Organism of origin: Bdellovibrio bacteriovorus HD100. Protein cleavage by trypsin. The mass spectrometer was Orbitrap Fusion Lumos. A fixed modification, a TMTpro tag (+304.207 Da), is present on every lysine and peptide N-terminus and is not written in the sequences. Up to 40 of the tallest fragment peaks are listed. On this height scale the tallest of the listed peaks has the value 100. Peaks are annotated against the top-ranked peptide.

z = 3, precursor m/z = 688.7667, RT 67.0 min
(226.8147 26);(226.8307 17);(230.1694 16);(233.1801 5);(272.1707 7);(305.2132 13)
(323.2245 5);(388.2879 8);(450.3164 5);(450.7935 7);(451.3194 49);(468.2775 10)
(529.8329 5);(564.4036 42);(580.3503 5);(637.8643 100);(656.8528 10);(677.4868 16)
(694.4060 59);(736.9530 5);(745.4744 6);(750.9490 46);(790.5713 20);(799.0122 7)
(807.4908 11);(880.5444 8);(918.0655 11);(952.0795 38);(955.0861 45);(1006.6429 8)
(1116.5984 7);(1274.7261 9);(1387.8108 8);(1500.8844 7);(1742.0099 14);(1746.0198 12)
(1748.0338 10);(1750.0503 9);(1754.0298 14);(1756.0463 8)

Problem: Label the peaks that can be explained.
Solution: cleaved tag at 305.2132; b2^2 at 450.7935; y1 at 451.3194; b1 at 468.2775; b4^2 at 529.8329; y2 at 564.4036; b5^2 at 580.3503; b6^2 at 637.8643; y3 at 677.4868; b7^2 at 694.4060; b8^2 at 750.9490; y4 at 790.5713; y9^2 at 799.0122; b9^2 at 807.4908; y6 at 1006.6429; b6 at 1274.7261; b7 at 1387.8108; b8 at 1500.8844

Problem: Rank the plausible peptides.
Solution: YKGTTDLIIK
Reliability: firm, 99%
Close rivals: none

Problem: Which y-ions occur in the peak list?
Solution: y1, y2, y3, y4, y6 and y9.